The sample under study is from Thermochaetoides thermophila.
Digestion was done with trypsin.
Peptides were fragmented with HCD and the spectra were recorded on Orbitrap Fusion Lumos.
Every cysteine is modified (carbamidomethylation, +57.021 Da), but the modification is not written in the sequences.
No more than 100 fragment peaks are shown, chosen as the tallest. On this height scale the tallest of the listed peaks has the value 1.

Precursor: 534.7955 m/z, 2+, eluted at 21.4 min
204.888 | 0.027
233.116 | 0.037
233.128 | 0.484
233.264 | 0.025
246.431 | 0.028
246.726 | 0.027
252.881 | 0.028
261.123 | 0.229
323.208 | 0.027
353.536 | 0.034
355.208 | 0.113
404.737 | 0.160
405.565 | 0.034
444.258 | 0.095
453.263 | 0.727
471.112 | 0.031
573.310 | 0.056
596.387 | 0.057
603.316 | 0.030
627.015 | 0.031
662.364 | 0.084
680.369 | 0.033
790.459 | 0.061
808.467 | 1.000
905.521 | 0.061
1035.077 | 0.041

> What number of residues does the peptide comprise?
Residues: 9.

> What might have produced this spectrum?
YPPDLKHAK
Reliability: 0.99

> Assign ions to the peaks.
808.467 [y7], 453.263 [y8²⁺], 233.128 [a2], 261.123 [b2], 404.737 [y7²⁺], 355.208 [y3], 444.258 [y8-H2O²⁺], 662.364 [internal-PDLKHA], 905.521 [y8], 790.459 [y7-H2O], 596.387 [y5]

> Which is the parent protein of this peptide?
NADH dehydrogenase [ubiquinone] flavoprotein 1, mitochondrial (CTHT_0040970, G0SA46, Chaetomium thermophilum), residues 72 to 80.